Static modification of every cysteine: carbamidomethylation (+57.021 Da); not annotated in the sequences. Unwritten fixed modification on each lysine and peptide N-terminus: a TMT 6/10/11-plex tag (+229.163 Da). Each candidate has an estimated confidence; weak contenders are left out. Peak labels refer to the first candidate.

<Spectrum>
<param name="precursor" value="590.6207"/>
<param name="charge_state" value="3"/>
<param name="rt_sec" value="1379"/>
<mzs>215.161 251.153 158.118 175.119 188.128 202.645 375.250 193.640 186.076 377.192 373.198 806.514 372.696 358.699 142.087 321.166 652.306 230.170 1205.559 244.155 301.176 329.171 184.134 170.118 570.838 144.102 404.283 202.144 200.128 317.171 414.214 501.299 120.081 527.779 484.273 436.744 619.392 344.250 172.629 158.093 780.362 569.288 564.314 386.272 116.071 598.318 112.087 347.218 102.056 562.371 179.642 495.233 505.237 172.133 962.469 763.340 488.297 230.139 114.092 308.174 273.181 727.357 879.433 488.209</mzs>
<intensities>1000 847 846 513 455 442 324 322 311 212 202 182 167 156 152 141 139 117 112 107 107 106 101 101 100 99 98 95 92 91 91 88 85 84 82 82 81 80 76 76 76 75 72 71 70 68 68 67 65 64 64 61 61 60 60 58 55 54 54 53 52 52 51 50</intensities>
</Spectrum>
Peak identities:
y(1) +R: 175.119
y(4) +NTD: 505.237
y(5) +F: 652.306
y(6) +Q: 780.362
y(7) +V: 879.433
b(1) +R: 386.272
b(1)++: 193.640
b(2) +N[Deamidated]: 501.299
b(2)++: 251.153
b(3)++ +N: 308.174
b(4)++ +E: 372.696
y(1)-NH3: 158.093
y(4)-NH3: 488.209
y(6)-NH3: 763.340
y(8)-CH4SO: 962.469
y(10)-CH4SO: 1205.559
b(2)-NH3: 484.273
b(3)-NH3: 598.318
b(4)-NH3: 727.357
parent-CH4SO+++: 569.288
imm E: 102.056
imm R-NH3: 112.087
imm F: 120.081
intact tag: 230.170
Match: RN[Deamidated]NEM[Oxidation]VQFNTDR, probability 0.99
Intensity explained: 33%; From protein: Myotilin (Myot, Q9JIF9); Position in protein: 382-393; Species: Mus musculus; Residues whose order the peaks leave open: N9-D11

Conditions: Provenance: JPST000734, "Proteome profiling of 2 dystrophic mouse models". The sample under study is from Mus musculus. Experimental condition: strain: C57BL/6 background; material: tibialis anterior muscle; health: mixed: healthy and Duchenne muscular dystrophy models; time: 16 weeks of age; multiplexed genotypes: wild type, mdx, mdx52 (3 mice each); fraction: IEF fraction 41. Peptides were produced with trypsin as the protease. Instrument: Q Exactive (fragmentation by HCD).